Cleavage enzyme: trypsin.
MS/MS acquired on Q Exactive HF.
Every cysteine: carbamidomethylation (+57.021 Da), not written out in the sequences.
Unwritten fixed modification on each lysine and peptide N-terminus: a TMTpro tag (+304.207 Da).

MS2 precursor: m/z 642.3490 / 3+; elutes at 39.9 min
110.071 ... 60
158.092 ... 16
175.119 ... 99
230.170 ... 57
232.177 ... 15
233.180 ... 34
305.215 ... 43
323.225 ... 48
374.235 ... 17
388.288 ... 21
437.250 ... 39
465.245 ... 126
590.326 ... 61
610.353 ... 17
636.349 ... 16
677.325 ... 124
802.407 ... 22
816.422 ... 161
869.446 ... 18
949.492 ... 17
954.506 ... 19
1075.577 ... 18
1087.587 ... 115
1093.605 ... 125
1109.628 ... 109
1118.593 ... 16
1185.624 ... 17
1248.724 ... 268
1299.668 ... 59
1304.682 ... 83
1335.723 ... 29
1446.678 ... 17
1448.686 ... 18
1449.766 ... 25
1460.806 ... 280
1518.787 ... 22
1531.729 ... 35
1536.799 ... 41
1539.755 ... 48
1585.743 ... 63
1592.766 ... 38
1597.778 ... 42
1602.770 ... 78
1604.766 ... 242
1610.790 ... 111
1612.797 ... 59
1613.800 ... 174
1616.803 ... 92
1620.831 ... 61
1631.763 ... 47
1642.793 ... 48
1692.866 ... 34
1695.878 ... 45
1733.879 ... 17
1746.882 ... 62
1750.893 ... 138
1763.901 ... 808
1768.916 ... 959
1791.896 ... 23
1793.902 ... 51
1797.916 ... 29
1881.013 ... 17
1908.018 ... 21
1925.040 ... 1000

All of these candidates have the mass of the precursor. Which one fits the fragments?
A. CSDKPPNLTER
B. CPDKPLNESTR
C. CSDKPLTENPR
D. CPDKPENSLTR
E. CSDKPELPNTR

Option D. Matched b and y fragment ions: 3 for A, 7 for B, 3 for C, 11 for D and 3 for E.

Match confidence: 99%
What each peak is: y1-NH3 158.092 | y1 175.119 | intact tag 305.215 | a1 437.250 | b1 465.245 | y5 590.326 | p-H2O+++ 636.349 | b3 677.325 | y7 816.422 | b4 1109.628 | y8 1248.724 | b6 1335.723 | b7 1449.766 | y10 1460.806 | b8-H2O 1518.787 | b8 1536.799 | p 1925.040